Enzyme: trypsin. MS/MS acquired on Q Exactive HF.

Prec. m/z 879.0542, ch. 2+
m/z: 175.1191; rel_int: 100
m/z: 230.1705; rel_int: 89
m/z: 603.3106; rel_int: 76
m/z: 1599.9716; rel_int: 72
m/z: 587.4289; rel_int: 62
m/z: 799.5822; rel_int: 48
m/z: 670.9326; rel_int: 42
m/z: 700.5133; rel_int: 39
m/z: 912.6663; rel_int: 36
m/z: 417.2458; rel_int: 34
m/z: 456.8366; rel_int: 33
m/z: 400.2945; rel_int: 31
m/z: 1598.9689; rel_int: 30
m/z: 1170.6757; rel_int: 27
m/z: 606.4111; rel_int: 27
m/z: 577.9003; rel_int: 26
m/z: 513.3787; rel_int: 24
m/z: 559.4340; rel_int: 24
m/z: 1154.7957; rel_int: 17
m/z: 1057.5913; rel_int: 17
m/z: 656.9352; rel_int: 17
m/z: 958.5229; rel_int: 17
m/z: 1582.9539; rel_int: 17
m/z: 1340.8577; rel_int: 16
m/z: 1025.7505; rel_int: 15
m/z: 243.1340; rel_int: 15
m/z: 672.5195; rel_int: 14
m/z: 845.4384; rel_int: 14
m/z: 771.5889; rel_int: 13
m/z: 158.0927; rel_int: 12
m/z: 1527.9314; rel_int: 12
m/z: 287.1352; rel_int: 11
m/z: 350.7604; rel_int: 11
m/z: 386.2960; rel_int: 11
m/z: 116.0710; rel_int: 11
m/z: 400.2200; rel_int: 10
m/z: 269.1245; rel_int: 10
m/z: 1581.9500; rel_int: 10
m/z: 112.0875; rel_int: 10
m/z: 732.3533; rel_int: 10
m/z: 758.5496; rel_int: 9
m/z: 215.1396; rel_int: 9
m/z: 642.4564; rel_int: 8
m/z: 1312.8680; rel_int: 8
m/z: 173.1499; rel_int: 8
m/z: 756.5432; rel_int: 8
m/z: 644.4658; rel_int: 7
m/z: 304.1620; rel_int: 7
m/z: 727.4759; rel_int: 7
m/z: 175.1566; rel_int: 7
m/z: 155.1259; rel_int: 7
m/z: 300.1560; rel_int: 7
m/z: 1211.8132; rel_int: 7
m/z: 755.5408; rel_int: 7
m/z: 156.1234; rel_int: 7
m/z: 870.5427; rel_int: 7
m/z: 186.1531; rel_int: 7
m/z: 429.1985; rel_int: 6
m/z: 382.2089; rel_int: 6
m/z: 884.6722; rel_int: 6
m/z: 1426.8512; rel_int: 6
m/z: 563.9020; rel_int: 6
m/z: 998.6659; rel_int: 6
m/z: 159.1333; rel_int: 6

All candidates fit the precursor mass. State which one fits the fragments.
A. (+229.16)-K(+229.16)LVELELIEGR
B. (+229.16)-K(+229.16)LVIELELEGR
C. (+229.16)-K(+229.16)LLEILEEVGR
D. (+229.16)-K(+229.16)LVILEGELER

The answer is D, (+229.16)-K(+229.16)LVILEGELER. b and y ions that find a matching peak: 8 for A, 13 for B, 6 for C and 22 for D.

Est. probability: 99%
Peak identities:
- y1, 175.1191
- y2, 304.1620
- y3, 417.2458
- y5, 603.3106
- y6, 732.3533
- y7, 845.4384
- y8, 958.5229
- y9, 1057.5913
- y10, 1170.6757
- b1, 587.4289
- b2, 700.5133
- b3, 799.5822
- b4, 912.6663
- b5, 1025.7505
- b5^2+, 513.3787
- b6, 1154.7957
- b6^2+, 577.9003
- b7, 1211.8132
- b7^2+, 606.4111
- b8, 1340.8577
- b8^2+, 670.9326
- b9^2+, 727.4759
- y1-NH3, 158.0927
- y2-NH3, 287.1352
- y3-NH3, 400.2200
- a1, 559.4340
- a2, 672.5195
- a3, 771.5889
- a4, 884.6722
- a8, 1312.8680
- p-NH3^2+, 870.5427
- LE-CO internal, 215.1396
- LE internal, 243.1340
- LEG internal, 300.1560
- LEGE internal, 429.1985
- R-NH3 immonium, 112.0875
- whole tag, 230.1705